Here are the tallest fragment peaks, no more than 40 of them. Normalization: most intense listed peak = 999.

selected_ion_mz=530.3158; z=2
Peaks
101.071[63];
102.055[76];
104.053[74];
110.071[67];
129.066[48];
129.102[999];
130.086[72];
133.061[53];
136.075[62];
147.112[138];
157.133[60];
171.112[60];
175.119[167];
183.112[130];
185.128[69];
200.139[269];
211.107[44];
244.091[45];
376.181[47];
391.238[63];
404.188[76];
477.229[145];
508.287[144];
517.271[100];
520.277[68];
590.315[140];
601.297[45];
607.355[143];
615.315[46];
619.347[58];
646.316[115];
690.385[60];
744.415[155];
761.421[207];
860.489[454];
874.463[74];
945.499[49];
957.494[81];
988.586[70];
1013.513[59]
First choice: AKVAAVEMLK
How sure: almost certain
Close rivals: none close
Modified residues: none | Formula: C47H86N12O13S | Backbone bonds with an ion: 8 of 9 | Source protein: Unconventional myosin-Id (MYO1D, O94832) | Neutral mass: 1058.617 Da | Stretches of unproven order: M8-L9
Peak labels: y1-H2O at 129.102, y8 at 860.489, b2 at 200.139, y7 at 761.421, y1 at 147.112, b2-NH3 at 183.112, imm(E) at 102.055, imm(M) at 104.053, y1-NH3 at 130.086, y9 at 988.586, y4 at 520.277, y3 at 391.238, y6 at 690.385, y5 at 619.347

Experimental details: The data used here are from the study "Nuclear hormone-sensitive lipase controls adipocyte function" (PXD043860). The biological material was derived from Homo sapiens. The proteins underwent trypsin digestion. The experiment used Q Exactive as its mass spectrometer. Multiply charged fragments may be listed at their singly charged m/z, since the data were charge-deconvoluted.